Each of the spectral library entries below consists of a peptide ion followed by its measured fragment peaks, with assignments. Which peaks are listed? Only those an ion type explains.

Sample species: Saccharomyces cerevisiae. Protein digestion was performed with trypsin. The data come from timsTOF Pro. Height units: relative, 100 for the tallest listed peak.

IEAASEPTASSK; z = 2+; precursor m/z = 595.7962
234.143(6) <y2>; 243.133(9) <b2>; 272.126(3) <int EAA>; 288.116(4) <int ASE>; 314.171(21) <b3>; 385.209(4) <b4>; 392.215(7) <y4>; 394.688(3) <y8-H2O++>;
465.725(4) <y10-H2O++>; 539.252(7) <y11++>; 572.300(4) <y6-H2O>; 583.271(6) <b6-H2O>; 586.789(7) <prec-H2O++>; 590.313(82) <y6>; 601.283(11) <b6>; 719.353(23) <y7>;
806.390(82) <y8>; 877.423(30) <y9>; 948.461(100) <y10>; 1077.501(14) <y11>
Estimated probability: 0.99

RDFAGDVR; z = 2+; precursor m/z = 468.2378
257.164(1) <y2-NH3>; 263.104(3) <int DF>; 272.138(4) <b2>; 274.186(28) <y2>; 332.671(2) <y6++>; 419.210(1) <b3>; 462.246(1) <a4>; 473.222(2) <b4-NH3>;
490.236(4) <b4>; 517.274(2) <y5>; 547.265(4) <b5>; 644.271(1) <b6-H2O>; 645.260(16) <b6-NH3>; 662.290(74) <b6>; 664.337(8) <y6>; 761.356(4) <b7>;
779.361(2) <y7>; 935.469(100) <prec>
Estimated probability: 0.99

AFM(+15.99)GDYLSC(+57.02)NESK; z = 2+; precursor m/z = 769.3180
363.190(5) <y3>; 366.147(20) <b3>; 423.169(2) <b4>; 477.230(2) <y4>; 483.154(9) <int M(+15.99)GDY>; 538.191(14) <b5>; 637.260(19) <y5>; 651.757(6) <y11-NH3++>;
701.261(9) <b6>; 724.289(62) <y6>; 796.327(4) <b7-H2O>; 814.346(10) <b7>; 837.371(17) <y7>; 1000.438(4) <y8>; 1172.493(8) <y10>; 1319.520(52) <y11>;
1466.591(24) <y12>; 1537.625(100) <prec>
Estimated probability: 0.99

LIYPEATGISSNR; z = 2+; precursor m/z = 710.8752
227.172(4) <b2>; 298.137(3) <int PEA>; 390.166(5) <int YPE>; 390.236(7) <b3>; 399.187(2) <int PEAT>; 463.224(5) <y4>; 507.251(2) <y10-H2O++>; 569.291(1) <int PEATGI>;
576.308(3) <y5>; 588.785(2) <y11-H2O++>; 589.279(2) <y11-NH3++>; 616.328(1) <b5>; 633.328(18) <y6>; 734.377(9) <y7>; 805.415(12) <y8>; 934.452(3) <y9>;
1031.507(100) <y10>; 1194.573(93) <y11>; 1420.737(14) <prec>
Estimated probability: 0.99

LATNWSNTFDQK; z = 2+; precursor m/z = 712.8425
257.159(6) <y2-H2O>; 258.143(6) <y2-NH3>; 275.172(12) <y2>; 286.175(14) <b3>; 382.207(6) <b4-H2O>; 390.200(14) <y3>; 400.218(7) <b4>; 537.262(18) <y4>;
558.299(16) <a5>; 569.268(15) <b5-NH3>; 570.249(6) <y9++>; 586.294(21) <b5>; 612.281(11) <y10-NH3++>; 620.787(15) <y10++>; 638.305(9) <y5>; 655.311(3) <b6-H2O>;
673.334(6) <b6>; 752.353(18) <y6>; 822.367(4) <y7-NH3>; 839.385(79) <y7>; 871.404(6) <b8-NH3>; 1025.470(20) <y8>; 1139.499(12) <y9>; 1223.533(30) <y10-NH3>;
1240.561(41) <y10>; 1293.575(15) <y11-H2O>; 1311.605(16) <y11>; 1424.677(100) <prec>
Estimated probability: 0.99